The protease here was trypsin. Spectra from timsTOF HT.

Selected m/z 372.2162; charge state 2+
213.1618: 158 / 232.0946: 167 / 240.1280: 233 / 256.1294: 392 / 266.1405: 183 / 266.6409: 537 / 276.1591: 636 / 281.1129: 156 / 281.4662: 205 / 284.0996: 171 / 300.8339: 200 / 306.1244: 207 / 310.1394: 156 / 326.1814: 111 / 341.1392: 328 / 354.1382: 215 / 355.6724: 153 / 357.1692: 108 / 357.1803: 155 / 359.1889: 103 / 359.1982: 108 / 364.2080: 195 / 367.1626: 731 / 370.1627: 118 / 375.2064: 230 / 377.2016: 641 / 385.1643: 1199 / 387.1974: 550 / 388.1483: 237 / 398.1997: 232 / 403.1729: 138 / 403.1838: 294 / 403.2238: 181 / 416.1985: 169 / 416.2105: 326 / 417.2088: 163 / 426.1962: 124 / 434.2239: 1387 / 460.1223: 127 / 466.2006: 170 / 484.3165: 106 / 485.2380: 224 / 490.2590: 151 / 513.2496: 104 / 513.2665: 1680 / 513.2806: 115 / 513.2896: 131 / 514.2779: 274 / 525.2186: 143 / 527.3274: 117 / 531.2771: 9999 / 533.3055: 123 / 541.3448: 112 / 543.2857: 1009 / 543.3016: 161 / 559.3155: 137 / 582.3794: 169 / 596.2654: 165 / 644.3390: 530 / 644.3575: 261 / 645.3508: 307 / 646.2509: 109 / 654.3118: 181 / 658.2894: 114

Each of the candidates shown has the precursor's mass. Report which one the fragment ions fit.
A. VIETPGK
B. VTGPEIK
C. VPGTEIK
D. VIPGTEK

D, peptide VIPGTEK. Ion matches (b and y): 4 for A, 1 for B, 1 for C and 7 for D.

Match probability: 99%
Peak assignments: b2 213.1618 | int(PGT) 256.1294 | y5^2 266.1405 | y2 276.1591 | y3-18 359.1889 | y3 377.2016 | y4-18 416.2105 | y4 434.2239 | y5-18 513.2665 | y5 531.2771 | y6 644.3575